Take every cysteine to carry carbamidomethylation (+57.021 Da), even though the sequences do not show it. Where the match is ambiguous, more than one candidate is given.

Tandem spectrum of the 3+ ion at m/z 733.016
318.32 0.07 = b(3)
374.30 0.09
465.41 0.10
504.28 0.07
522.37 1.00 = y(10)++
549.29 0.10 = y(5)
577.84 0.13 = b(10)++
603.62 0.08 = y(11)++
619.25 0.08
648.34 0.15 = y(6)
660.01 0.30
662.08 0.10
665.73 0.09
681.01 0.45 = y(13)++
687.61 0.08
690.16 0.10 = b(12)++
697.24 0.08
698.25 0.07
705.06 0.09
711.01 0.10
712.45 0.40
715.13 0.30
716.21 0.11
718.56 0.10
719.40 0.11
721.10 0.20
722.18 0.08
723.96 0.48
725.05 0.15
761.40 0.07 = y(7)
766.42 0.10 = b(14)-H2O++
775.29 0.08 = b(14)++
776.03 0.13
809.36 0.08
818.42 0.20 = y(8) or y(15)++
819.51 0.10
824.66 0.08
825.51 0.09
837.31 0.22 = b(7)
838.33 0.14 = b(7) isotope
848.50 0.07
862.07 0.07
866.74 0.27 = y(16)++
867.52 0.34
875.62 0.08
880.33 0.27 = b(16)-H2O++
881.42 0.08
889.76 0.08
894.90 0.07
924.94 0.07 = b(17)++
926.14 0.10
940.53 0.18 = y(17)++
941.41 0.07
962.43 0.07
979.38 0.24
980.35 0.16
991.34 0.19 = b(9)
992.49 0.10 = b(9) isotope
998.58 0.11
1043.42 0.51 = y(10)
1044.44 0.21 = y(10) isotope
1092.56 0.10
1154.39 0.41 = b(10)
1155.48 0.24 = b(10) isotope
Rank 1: FAVFPDCPGYPQGLVEASDK (90%)
Mods: only the fixed ones
Formula: C100H145N23O31S
Monoisotopic mass: 2196.0198 Da
Intensity explained: 50%
Backbone bonds with an ion: 10 of 19

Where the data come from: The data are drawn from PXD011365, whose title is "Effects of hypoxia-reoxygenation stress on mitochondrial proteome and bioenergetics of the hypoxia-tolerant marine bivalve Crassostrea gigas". Taxonomy: Magallana gigas. Experimental condition: material: gill mitochondria; extract: phosphoprotein-enriched mitochondrial proteins. Digestion of the proteins employed trypsin. Fragment masses are of low resolution, good to about 0.5 m/z.